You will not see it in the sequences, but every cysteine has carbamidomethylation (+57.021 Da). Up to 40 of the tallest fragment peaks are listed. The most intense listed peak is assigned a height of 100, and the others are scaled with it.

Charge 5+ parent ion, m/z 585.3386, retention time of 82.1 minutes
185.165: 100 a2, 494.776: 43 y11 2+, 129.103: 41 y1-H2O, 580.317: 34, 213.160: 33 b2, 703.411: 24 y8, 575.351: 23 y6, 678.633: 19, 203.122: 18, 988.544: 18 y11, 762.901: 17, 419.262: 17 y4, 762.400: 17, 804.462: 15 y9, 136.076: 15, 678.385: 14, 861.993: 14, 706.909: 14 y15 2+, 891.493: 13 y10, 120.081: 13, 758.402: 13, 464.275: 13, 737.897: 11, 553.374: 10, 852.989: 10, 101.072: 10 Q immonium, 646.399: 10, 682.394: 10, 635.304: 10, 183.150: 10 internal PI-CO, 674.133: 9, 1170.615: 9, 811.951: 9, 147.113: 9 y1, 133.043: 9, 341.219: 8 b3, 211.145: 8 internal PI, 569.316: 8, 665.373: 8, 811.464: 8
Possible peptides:
#1 VIQLNREELSSLKPILTPSTGAGVGSKK (prob. 0.90)
Mods: none
Calculated monoisotopic mass: 2921.6550 Da
Matched intensity: 56%
Bonds covered: 10 of 27
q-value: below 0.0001
Species: Mus musculus
Neutral mass: 2921.657 Da

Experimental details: The sample material stems from Mus musculus. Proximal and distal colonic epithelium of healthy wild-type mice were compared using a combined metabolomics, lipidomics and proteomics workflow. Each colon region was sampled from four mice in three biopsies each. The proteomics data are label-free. Recorded for this sample: genotype: wild type; health: healthy. Digestion protease: trypsin. Fragment spectra were generated by HCD and measured on Q Exactive HF-X.